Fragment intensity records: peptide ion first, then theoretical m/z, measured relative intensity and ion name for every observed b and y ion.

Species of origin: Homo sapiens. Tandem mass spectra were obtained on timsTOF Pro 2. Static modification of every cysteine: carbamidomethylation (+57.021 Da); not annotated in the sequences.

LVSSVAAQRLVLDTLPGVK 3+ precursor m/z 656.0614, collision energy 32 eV
213.160,"184"[b2] 300.192,"220"[b3] 387.224,"161"[b4] 400.255,"495"[y4]
456.767,"263"[b9^2] 513.309,"234"[b10^2] 513.340,"277"[y5] 557.329,"116"[b6]
562.843,"211"[b11^2] 614.387,"134"[y6] 669.909,"331"[y12^2] 705.427,"218"[y13^2]
727.422,"191"[b14^2] 729.414,"166"[y7] 740.946,"379"[y14^2] 756.425,"297"[b8]
790.480,"500"[y15^2] 833.996,"286"[y16^2] 842.498,"134"[y8] 861.001,"188"[b17^2]
877.512,"999"[y17^2] 912.526,"182"[b9] 927.046,"404"[y18^2] 941.567,"198"[y9]
1025.610,"45"[b10] 1054.651,"143"[y10] 1124.679,"82"[b11] 1409.848,"27"[y13]
1480.885,"116"[y14]

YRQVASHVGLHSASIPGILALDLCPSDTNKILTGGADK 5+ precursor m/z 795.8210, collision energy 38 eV
547.299,"344"[b4] 548.267,"576"[y6] 703.868,"571"[b13^2] 708.870,"587"[y14^2]
747.384,"196"[b14^2] 774.436,"307"[y8] 788.885,"740"[y15^2] 803.926,"671"[b15^2]
842.427,"180"[b7] 845.427,"693"[y16^2] 852.452,"840"[b16^2] 880.963,"455"[b17^2]
902.941,"497"[y17^2] 937.505,"597"[b18^2] 941.495,"999"[b8] 959.483,"455"[y18^2]
994.047,"254"[b19^2] 995.002,"555"[y19^2] 998.517,"803"[b9] 1051.544,"439"[y20^2]
1111.601,"365"[b10] 1143.621,"486"[b22^2] 1185.123,"402"[y23^2] 1319.680,"333"[y13]
1416.733,"423"[y14]

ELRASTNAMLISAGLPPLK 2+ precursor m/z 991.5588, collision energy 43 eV
243.134,"429"[b2] 454.302,"999"[y4] 782.477,"406"[y8] 974.472,"508"[b9]
1528.815,"322"[b15]

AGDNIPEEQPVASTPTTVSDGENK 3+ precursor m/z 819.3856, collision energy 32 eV
358.136,"316"[b4] 447.220,"412"[y4] 471.220,"999"[b5] 524.251,"770"[y10^2]
562.247,"208"[y5] 568.273,"205"[b6] 574.775,"295"[y11^2] 618.291,"479"[y12^2]
649.279,"382"[y6] 653.810,"376"[y13^2] 748.347,"268"[y7] 751.870,"445"[y15^2]
815.900,"421"[y16^2] 826.358,"316"[b8] 849.395,"286"[y8] 950.443,"202"[y9]
954.416,"355"[b9] 993.469,"382"[y19^2] 1047.495,"863"[y10] 1050.011,"289"[y20^2]
1148.543,"271"[y11] 1150.537,"190"[b11] 1221.575,"277"[b12] 1235.575,"358"[y12]
1306.612,"208"[y13] 1308.607,"205"[b13] 1405.681,"180"[y14] 1409.654,"274"[b14]
1502.733,"238"[y15]

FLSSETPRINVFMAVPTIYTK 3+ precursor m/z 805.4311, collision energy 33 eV
261.160,"522"[b2] 348.192,"325"[b3] 524.308,"57"[y4] 722.408,"681"[y6]
821.477,"89"[y7] 846.943,"420"[b15^2] 875.490,"560"[y15^2] 892.514,"369"[y8]
926.013,"471"[y16^2] 1023.554,"57"[y9] 1077.567,"999"[y19^2] 1391.732,"280"[b12]